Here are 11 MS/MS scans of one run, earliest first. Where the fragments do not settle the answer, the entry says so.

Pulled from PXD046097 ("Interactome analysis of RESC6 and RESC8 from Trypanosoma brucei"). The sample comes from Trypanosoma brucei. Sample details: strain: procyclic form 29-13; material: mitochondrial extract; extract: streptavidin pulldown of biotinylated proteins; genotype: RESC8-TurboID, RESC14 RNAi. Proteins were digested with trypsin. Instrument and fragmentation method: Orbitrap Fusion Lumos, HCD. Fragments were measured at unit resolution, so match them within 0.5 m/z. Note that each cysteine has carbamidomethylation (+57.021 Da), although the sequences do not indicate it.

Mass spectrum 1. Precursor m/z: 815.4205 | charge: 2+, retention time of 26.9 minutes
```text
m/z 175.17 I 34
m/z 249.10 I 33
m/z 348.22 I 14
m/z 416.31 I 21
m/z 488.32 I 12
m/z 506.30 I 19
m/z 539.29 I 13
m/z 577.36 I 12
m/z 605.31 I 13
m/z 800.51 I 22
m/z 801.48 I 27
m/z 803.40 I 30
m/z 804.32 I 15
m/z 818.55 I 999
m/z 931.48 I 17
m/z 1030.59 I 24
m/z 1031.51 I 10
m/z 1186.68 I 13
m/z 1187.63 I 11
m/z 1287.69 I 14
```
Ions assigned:
577.36,y4
818.55,y6
800.51,y6-H2O
801.48,y6-NH3
Best hit: TTGIPVQDLQECIR
Est. probability: 0.35
Close rivals: LRRICGAAEGNQER, probability 0.15
The evidence is split between these peptides.

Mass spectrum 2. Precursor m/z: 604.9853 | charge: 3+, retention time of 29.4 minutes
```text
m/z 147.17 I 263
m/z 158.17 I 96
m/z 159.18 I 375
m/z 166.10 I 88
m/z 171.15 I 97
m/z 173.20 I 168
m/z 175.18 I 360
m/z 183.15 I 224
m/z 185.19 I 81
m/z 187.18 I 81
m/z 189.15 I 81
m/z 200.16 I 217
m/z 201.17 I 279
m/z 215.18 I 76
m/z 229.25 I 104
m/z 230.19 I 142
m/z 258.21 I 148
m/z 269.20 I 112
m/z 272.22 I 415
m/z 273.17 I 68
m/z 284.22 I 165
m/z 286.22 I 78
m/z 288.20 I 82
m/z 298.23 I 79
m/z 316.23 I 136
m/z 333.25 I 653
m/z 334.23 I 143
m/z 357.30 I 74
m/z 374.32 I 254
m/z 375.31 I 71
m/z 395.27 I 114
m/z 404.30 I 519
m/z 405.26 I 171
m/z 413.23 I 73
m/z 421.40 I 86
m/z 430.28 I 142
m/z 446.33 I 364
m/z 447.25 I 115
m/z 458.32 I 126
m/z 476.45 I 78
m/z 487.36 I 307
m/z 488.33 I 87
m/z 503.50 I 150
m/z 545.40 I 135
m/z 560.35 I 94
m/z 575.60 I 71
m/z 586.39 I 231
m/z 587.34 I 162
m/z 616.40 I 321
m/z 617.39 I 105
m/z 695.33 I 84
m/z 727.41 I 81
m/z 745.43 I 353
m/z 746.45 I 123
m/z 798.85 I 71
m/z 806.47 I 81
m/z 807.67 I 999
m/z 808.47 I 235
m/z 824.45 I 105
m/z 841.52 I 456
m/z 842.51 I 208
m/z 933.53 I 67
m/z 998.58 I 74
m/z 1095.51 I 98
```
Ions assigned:
147.17,y1
374.32,y3
998.58,y9
807.67,y15(2+)
200.16,b2
357.30,y3-NH3
183.15,b2-NH3
229.25,b4(2+) or y2-NH3
375.31,y3 M+1
Best hit: KAKEADGDTSEIPPQVK
Est. probability: 0.25
Close rivals: none found

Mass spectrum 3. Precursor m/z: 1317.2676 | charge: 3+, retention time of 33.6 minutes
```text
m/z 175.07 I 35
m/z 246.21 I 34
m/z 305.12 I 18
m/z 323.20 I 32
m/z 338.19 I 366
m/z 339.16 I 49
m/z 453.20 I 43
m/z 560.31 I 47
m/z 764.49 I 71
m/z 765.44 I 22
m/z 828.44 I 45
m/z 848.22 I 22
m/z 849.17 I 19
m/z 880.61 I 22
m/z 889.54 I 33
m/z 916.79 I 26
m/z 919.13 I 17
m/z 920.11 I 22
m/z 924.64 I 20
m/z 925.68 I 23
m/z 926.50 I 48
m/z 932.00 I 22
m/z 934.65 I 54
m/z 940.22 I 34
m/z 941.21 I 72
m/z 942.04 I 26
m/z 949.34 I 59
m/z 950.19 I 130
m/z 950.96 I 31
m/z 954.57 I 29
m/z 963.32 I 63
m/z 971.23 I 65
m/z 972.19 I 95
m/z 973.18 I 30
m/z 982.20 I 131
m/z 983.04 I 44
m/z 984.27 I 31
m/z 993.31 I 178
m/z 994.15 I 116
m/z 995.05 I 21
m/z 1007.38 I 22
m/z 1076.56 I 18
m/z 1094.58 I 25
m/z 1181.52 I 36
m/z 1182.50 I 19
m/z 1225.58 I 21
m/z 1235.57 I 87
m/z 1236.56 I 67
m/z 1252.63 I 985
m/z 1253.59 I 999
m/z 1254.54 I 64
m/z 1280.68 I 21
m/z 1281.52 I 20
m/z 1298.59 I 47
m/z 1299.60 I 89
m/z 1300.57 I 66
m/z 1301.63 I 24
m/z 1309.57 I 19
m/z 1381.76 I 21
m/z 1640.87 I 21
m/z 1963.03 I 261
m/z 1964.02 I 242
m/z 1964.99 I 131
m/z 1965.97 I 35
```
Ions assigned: no ion series assigned
Best hit: unassigned

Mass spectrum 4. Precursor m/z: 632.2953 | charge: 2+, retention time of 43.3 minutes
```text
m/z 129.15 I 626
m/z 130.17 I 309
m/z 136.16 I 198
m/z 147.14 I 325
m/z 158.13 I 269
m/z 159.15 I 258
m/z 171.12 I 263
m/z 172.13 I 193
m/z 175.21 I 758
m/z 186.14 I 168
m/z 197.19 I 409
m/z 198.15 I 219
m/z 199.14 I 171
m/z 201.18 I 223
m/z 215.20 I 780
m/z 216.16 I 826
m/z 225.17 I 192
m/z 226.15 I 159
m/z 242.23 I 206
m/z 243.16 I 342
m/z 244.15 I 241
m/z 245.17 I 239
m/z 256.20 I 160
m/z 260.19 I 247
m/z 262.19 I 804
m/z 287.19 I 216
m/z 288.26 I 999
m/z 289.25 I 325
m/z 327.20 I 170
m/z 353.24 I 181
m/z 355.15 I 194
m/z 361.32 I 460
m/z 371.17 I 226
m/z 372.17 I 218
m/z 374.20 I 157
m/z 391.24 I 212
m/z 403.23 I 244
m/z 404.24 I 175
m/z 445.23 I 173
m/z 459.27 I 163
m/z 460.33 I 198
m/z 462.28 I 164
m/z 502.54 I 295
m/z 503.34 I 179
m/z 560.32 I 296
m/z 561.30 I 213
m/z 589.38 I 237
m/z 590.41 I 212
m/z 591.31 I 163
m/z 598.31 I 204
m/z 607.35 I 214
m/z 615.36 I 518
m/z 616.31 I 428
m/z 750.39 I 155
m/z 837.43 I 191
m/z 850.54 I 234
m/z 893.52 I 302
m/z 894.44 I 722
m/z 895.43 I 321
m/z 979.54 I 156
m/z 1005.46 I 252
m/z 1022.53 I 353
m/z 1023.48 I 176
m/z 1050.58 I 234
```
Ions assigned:
175.21,y1
288.26,y2
403.23,y3
589.38,y4
893.52,y7
243.16,b2
371.17,b3
158.13,y1-NH3
225.17,b2-H2O
353.24,b3-H2O
215.20,a2
Best hit: EIQGSCWDLR
Est. probability: 0.99
Close rivals: none found

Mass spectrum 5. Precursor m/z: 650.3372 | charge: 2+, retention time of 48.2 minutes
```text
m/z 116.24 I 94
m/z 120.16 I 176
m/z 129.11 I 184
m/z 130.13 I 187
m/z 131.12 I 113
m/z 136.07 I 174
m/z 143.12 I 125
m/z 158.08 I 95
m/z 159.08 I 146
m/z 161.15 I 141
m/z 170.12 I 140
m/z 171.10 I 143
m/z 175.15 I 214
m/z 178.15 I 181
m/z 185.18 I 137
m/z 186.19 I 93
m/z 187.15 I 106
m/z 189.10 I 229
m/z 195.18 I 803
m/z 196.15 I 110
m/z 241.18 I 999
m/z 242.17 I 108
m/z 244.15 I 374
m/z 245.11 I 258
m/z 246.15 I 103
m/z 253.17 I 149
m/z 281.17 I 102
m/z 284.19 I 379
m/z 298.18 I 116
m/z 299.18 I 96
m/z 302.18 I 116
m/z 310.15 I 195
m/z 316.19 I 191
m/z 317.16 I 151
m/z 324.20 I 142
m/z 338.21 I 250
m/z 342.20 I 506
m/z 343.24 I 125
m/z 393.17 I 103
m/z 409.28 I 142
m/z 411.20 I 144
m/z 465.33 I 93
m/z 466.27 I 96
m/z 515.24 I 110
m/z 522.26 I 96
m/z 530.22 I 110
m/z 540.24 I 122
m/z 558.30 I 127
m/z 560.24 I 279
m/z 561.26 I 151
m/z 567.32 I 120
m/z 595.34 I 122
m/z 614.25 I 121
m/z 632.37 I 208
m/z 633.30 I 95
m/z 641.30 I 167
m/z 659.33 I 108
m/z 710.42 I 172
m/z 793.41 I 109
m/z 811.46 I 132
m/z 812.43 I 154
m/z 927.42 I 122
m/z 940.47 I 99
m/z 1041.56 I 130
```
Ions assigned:
175.15,y1
189.10,b2
560.24,b7
158.08,y1-NH3
171.10,b2-H2O
940.47,b11-NH3
161.15,a2
246.15,b3 or y2
641.30,p-H2O(2+)
Best hit: TSGAGVSSVPNPAR
Est. probability: 0.50
Close rivals: none found

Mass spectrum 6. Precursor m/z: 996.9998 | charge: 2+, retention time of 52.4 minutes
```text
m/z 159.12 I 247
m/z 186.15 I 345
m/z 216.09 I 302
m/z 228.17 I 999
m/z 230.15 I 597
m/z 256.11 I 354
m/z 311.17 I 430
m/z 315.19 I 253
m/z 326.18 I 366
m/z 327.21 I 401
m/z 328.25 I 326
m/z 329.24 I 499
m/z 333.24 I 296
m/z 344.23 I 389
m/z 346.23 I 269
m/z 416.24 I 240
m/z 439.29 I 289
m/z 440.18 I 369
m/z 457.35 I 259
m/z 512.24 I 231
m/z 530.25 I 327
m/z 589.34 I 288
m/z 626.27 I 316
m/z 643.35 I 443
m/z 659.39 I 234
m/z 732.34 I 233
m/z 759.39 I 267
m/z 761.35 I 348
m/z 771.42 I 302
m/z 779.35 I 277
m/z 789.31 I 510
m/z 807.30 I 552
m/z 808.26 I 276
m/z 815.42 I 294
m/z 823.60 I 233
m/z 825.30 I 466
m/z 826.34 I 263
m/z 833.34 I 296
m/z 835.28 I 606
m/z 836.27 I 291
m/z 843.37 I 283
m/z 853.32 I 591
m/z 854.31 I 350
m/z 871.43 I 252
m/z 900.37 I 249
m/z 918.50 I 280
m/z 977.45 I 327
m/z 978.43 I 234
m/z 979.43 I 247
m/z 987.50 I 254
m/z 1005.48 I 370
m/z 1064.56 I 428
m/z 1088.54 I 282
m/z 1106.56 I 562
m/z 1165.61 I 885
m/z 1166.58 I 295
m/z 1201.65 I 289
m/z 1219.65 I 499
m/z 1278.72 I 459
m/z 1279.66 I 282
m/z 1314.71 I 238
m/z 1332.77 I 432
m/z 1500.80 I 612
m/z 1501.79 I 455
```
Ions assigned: no ion series assigned
Best hit: no confident match

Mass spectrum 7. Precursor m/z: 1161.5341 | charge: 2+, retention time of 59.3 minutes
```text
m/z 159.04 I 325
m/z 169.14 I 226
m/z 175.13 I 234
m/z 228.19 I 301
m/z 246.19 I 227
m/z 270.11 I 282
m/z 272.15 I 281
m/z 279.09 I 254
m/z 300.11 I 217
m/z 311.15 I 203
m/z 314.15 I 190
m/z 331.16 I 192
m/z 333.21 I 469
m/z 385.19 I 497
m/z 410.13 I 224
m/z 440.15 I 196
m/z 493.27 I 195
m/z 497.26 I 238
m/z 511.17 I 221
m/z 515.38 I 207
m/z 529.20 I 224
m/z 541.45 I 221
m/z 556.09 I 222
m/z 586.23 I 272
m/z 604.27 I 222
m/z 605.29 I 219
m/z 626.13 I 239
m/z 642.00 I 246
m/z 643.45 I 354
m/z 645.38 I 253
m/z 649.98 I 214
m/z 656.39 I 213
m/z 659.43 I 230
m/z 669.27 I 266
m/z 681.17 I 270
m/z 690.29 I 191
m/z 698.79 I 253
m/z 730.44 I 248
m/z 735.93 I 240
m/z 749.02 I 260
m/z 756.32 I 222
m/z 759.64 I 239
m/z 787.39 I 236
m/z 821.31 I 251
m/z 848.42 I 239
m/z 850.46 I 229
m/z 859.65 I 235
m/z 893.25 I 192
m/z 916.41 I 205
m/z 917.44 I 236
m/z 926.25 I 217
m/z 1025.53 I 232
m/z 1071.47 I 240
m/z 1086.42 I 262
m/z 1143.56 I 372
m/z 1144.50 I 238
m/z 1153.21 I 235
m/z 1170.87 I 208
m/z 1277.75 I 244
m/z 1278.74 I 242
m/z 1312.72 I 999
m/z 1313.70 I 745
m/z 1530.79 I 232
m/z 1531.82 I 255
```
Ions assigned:
175.13,y1
246.19,y2
659.43,y6
730.44,y7
787.39,y8
916.41,y9
1086.42,y11
1312.72,y13
1530.79,y15
300.11,b2
228.19,y2-H2O
272.15,a2
1313.70,y13 M+1
1531.82,y15 M+1
Best hit: WIGM[Oxidation]CQSMPEAVEGAGGWIAR
Est. probability: 0.85
Close rivals: WIGMCQSM[Oxidation]PEAVEGAGGWIAR, probability 0.15
Localization is not certain.

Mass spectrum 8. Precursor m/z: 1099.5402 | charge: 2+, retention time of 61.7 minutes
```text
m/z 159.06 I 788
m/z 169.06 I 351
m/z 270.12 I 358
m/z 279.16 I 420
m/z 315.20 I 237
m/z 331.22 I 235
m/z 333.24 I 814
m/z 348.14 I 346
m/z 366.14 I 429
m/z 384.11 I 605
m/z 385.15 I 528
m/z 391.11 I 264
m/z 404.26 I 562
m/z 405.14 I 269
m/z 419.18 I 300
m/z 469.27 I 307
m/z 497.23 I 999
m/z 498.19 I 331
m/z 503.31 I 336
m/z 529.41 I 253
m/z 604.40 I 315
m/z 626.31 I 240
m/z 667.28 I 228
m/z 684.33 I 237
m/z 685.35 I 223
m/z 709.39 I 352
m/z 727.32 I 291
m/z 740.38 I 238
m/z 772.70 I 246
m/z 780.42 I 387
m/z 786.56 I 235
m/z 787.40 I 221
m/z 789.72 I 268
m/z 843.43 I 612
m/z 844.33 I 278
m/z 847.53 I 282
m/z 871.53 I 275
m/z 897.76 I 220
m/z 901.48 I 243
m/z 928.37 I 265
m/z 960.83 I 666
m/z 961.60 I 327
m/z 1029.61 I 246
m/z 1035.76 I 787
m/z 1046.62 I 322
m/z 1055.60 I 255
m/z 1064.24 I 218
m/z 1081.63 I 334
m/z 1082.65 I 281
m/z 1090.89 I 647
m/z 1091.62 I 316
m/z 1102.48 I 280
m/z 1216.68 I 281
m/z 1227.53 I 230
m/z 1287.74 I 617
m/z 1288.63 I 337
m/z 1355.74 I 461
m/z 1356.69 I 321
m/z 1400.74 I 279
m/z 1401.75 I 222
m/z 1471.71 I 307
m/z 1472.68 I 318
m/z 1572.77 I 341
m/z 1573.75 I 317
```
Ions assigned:
331.22,y3
901.48,y8
1216.68,y11
1287.74,y12
1400.74,y13
1471.71,y14
1572.77,y15
270.12,b3
384.11,b4
497.23,b5
626.31,b6
727.32,b7
366.14,b4-H2O
709.39,b7-H2O
780.42,b8-H2O
469.27,a5
1090.89,p-H2O(2+)
498.19,b5 M+1
1288.63,y12 M+1
1401.75,y13 M+1
1472.68,y14 M+1
1573.75,y15 M+1
Best hit: [Gln->pyro-Glu]-QASNLETAIADAEQRGDNALK
Est. probability: 0.99
Close rivals: none found

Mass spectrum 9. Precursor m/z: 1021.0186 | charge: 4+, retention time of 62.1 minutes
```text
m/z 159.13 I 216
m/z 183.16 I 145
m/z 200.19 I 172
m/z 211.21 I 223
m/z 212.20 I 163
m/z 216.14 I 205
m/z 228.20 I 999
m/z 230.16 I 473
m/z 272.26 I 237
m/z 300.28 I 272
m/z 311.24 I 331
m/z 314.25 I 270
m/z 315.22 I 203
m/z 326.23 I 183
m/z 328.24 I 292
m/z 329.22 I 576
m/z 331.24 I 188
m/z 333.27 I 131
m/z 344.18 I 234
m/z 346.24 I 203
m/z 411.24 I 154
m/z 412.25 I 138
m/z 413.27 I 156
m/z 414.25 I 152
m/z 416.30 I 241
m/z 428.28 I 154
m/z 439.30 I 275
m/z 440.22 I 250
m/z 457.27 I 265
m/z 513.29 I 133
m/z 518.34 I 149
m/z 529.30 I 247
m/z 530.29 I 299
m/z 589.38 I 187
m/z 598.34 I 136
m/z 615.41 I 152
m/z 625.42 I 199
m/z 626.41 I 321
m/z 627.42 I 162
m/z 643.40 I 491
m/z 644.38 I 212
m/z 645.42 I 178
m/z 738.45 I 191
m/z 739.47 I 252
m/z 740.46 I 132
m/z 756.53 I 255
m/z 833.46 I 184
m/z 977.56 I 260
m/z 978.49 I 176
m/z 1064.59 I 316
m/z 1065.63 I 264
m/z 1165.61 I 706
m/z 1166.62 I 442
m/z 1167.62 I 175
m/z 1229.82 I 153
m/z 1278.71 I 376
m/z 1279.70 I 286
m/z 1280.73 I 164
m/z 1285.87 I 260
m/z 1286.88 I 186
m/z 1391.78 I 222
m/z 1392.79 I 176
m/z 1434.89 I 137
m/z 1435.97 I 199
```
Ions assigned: no ion series assigned
Best hit: no reliable match

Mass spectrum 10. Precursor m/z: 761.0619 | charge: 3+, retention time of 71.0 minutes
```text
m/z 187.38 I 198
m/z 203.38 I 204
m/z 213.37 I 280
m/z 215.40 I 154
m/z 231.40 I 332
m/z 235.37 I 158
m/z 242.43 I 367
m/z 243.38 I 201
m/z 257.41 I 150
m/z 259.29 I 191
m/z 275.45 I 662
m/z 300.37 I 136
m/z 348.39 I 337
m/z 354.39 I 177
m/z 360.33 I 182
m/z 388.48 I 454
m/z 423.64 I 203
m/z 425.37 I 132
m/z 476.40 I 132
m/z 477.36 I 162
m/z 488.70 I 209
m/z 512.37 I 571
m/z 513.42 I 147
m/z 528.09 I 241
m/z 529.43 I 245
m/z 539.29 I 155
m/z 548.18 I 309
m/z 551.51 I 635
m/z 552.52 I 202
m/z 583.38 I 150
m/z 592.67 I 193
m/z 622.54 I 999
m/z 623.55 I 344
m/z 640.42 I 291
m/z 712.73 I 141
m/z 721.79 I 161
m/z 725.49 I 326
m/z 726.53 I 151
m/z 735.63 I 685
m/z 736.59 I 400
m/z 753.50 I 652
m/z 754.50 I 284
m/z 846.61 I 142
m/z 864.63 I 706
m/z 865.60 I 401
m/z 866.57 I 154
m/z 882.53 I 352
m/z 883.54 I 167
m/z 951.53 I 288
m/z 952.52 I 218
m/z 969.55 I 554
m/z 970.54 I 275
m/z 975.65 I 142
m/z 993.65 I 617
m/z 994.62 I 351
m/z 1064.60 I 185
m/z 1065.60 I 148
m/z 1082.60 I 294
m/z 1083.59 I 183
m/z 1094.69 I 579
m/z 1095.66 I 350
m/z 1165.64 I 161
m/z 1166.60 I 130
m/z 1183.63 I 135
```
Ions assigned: no ion series assigned
Best hit: unidentified

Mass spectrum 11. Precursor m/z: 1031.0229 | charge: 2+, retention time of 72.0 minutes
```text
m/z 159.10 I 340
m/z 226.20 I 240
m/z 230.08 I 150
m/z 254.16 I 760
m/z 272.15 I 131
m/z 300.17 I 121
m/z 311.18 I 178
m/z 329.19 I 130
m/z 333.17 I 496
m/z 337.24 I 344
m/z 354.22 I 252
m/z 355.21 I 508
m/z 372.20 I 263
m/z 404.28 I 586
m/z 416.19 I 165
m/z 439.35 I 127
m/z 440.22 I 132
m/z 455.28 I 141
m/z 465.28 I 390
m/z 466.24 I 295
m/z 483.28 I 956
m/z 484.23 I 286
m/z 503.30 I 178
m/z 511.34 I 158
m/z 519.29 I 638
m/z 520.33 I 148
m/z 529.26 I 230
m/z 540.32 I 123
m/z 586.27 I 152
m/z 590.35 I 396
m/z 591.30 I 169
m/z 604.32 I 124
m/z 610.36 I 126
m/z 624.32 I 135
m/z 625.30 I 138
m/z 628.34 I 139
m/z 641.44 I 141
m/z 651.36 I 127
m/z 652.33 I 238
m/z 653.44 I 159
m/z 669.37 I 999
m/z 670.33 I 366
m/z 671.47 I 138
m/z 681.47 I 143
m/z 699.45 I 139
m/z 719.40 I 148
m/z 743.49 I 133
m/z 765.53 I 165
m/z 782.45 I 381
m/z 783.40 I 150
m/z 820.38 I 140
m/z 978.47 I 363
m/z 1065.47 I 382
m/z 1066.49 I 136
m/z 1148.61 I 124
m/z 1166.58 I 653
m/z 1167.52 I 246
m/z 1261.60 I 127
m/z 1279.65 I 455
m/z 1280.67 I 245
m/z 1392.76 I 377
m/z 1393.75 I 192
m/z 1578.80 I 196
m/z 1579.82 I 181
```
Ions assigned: no ion series assigned
Best hit: unidentified